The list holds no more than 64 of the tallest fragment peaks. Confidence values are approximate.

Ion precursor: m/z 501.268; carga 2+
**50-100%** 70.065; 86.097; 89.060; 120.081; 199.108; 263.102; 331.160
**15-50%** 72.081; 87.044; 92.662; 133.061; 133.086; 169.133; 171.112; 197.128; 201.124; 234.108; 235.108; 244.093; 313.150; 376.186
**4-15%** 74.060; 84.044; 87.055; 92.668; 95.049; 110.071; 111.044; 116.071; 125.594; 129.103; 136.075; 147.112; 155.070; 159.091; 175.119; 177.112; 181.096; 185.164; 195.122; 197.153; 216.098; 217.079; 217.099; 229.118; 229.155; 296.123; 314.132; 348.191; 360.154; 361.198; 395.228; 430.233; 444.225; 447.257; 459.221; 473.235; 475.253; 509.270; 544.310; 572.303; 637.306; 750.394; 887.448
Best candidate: FDLVPVPTN
Estimated confidence: near certain, 99%
Modifications: none; Calculated monoisotopic mass: 1000.5229 Da; Matched intensity: 67%; Cleavages seen: 7 of 8; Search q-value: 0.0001; From protein: Gelsolin (GSN, P06396); Position in protein: 76-84; Order taken from the database: F1-D2
Fragment ions: Imm-P = 70.065; Imm-V = 72.081; Imm-T = 74.060; Imm-L/I = 86.097; Imm-N = 87.055; Imm-F = 120.081; y1+ = 133.061; internal VP-CO = 169.133; internal PT-CO = 171.112; internal PT-H2O = 181.096; internal VP = 197.128; internal PT = 199.108; internal DL-CO = 201.124; y2-H2O+ = 216.098; y2-NH3+ = 217.079; internal DL = 229.118; y2+ = 234.108; a2+ = 235.108; b2+ = 263.102; y3-H2O+ = 313.150; y3-NH3+ = 314.132; y3+ = 331.160; a3+ = 348.191; b3+ = 376.186; internal PVPT = 395.228; a4+ = 447.257; b4+ = 475.253; y5-H2O+ = 509.270; a5+ = 544.310; b5+ = 572.303

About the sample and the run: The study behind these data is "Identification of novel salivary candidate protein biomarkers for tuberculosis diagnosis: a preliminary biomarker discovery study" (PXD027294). The sample comes from Homo sapiens. Sample conditions: material: saliva. Proteins were cut into peptides with trypsin. Acquisition: HCD on Q Exactive.